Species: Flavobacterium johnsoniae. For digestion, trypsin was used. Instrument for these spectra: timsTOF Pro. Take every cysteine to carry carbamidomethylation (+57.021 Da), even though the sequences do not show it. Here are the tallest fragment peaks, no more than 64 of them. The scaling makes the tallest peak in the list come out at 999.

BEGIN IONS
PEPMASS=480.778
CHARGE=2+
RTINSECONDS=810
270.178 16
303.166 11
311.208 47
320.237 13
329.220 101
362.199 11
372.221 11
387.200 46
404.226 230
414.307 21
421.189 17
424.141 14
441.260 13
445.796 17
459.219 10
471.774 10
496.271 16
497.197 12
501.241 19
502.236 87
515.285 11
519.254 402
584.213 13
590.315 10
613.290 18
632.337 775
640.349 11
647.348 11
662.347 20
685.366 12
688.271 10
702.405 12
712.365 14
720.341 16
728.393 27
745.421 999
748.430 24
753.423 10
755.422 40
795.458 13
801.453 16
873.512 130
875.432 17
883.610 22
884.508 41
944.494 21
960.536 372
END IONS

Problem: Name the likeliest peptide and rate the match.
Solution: SKLIDTAGR - near certain

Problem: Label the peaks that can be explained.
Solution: 404.226 -> y4 | 519.254 -> y5 | 632.337 -> y6 | 745.421 -> y7 | 873.512 -> y8 | 329.220 -> b3 | 387.200 -> y4-NH3 | 501.241 -> y5-H2O | 728.393 -> y7-NH3 | 311.208 -> b3-H2O | 471.774 -> precursor-H2O++